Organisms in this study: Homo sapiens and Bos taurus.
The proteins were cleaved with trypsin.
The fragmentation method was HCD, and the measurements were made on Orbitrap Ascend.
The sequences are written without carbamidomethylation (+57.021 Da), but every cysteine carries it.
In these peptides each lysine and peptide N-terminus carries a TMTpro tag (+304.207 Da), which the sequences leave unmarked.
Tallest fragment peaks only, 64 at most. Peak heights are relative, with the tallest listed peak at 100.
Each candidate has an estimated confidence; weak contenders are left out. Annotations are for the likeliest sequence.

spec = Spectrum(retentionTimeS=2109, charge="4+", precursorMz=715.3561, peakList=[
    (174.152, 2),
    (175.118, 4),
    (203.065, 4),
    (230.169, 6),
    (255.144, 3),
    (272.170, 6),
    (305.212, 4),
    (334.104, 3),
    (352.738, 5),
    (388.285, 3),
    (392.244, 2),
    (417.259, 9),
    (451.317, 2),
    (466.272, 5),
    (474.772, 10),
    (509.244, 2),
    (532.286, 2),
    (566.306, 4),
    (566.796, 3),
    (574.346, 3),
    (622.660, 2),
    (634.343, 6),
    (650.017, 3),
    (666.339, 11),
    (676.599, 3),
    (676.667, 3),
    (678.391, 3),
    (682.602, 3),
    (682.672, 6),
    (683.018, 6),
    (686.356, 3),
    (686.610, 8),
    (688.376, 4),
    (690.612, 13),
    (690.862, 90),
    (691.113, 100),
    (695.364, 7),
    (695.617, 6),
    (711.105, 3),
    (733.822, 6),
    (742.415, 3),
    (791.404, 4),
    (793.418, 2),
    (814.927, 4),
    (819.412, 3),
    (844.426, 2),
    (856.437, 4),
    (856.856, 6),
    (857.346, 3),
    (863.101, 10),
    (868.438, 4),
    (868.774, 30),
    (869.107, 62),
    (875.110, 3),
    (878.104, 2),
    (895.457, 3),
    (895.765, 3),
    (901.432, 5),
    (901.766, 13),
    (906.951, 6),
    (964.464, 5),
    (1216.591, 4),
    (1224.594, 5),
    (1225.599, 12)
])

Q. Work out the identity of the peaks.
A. y1 at 175.118, y2-NH3 at 255.144, y2 at 272.170, tag ion at 305.212, y3^2 at 352.738, b1 at 392.244, y4^2 at 417.259, y5^2 at 474.772, y6^2 at 532.286, b3 at 566.306, y7-H3PO4^2 at 566.796, p-H3PO4^4 at 690.862, p-H3PO4^4 13C at 691.113, p-NH3^4 at 711.105, b10^2 at 814.927, b6 at 895.457, b12-H3PO4^2 at 906.951, b13-H3PO4^2 at 964.464

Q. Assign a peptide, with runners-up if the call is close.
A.
  SSSISEEKGDS(+79.97)DDEKPR - near certain, 99%

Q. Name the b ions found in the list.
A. b1, b3, b6 and b10.

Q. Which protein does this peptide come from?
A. Apoptotic chromatin condensation inducer in the nucleus (ACIN1, Q9UKV3, Homo sapiens), residues 206 to 222.

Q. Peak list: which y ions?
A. y1, y2, y3, y4, y5 and y6.

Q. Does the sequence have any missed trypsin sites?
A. Cleavage did not occur after K8; the total is 1.